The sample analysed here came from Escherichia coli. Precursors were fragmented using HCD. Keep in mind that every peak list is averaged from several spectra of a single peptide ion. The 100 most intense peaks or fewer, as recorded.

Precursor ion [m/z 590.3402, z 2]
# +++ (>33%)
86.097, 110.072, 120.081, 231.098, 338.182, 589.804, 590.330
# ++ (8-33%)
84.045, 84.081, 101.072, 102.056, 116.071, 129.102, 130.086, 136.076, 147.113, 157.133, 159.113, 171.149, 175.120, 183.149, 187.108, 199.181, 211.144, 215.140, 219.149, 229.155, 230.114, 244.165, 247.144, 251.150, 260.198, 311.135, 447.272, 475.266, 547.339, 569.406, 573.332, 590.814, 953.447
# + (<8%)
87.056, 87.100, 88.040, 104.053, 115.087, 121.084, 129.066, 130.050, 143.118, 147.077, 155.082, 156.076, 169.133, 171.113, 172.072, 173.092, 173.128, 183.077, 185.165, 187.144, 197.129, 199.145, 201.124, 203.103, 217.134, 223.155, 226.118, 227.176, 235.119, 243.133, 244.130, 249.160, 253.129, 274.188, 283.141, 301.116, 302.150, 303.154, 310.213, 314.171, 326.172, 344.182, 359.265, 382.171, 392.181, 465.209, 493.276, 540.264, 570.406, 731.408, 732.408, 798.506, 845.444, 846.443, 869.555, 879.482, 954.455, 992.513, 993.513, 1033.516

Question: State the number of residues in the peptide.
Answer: 11 residues in total.

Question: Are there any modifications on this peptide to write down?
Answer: Yes, modified as follows: cyclisation to pyroglutamate on Q1.

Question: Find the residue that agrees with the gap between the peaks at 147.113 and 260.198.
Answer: The peaks are 113.085 apart, matching leucine or isoleucine (L/I) with residue mass 113.084.

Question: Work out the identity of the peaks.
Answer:
* 147.113 = y(1) +K
* 260.198 = y(2) +I
* 359.265 = y(3) +V
* 569.406 = y(5) +PI
* 798.506 = y(7) +TQ
* 869.555 = y(8) +A
* 183.077 = b(2) +Q[Gln->pyro-Glu]A
* 311.135 = b(3) +Q
* 382.171 = b(4) +A
* 129.102 = y(1)-H2O
* 130.086 = y(1)-NH3
* 465.209 = b(5)-H2O
* 84.045 = a(1)
* 155.082 = a(2)
* 283.141 = a(3)
* 310.213 = int PIV
* 84.081 = Imm-K-NH3
* 86.097 = Imm-L/I
* 101.072 = Imm-Q
* 87.100 = Imm-L/I iso1
* 570.406 = y(5) iso1

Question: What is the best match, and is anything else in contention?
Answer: Q[Gln->pyro-Glu]AQATQPIVIK [almost certain]

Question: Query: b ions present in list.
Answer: b2, b3 and b4.